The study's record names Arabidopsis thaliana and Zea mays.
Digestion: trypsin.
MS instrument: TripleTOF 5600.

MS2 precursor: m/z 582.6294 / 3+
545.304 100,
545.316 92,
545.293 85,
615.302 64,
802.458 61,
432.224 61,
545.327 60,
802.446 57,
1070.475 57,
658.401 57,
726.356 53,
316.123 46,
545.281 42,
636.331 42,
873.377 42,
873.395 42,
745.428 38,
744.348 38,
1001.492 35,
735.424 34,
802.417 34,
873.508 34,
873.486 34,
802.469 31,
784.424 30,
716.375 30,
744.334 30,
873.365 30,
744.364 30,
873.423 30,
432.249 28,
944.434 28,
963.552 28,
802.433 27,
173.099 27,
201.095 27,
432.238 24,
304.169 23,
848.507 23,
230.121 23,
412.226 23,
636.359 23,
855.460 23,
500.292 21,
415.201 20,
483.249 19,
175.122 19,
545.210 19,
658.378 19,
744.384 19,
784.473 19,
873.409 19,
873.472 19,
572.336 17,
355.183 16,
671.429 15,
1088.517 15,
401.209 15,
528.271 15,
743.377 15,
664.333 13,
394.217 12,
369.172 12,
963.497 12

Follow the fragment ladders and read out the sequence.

Converting the precursor at m/z 582.6294 (3+) to neutral mass gives 1744.866 Da.

Reading the y ions from the C-terminus, with water plus a proton (19.018) as the start:
y1 175.122: +156.104 = R
y2 304.169: +129.047 = E
y3 432.224: +128.055 = Q
y4 545.304: +113.080 = L/I
y5 658.378: +113.074 = L/I
y6 745.428: +87.050 = S
y7 802.446: +57.018 = G
y8 873.472: +71.026 = A
Subtract the last y ion from the whole peptide (MH+): 872.40 = a gap, left open

b ladder as read from the N-terminus, with a proton (1.007) as the base:
b(n) 500.292: +499.285 = a gap, left open
b(n) 615.302: +115.010 = D
b(n) 744.348: +129.046 = E
b(n) 873.395: +129.047 = E
b(n) 944.434: +71.039 = A

What the steps support is [gap 499.285]DEEAGSLLQER; they leave the rest open. Leu and Ile weigh the same, so both are written L.

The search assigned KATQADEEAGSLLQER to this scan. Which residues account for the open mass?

499.285 = KATQA (calculated 499.275)
Total: 1744.859 Da calculated, 1744.866 Da from the precursor.

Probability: 99%
Assignments: 545.30 -> y4, 615.30 -> b6, 432.22 -> y3, 802.45 -> y7, 1070.48 -> b11-H2O, 726.36 -> b7-H2O, 873.40 -> b8, 745.43 -> y6, 744.35 -> b7, 1001.49 -> b10, 784.42 -> y7-H2O, 944.43 -> b9, 304.17 -> y2, 412.23 -> b4-NH3, 855.46 -> y8-H2O, 500.29 -> b5, 415.20 -> y3-NH3, 483.25 -> b5-NH3, 175.12 -> y1, 658.38 -> y5, 873.47 -> y8, 1088.52 -> b11, 528.27 -> y4-NH3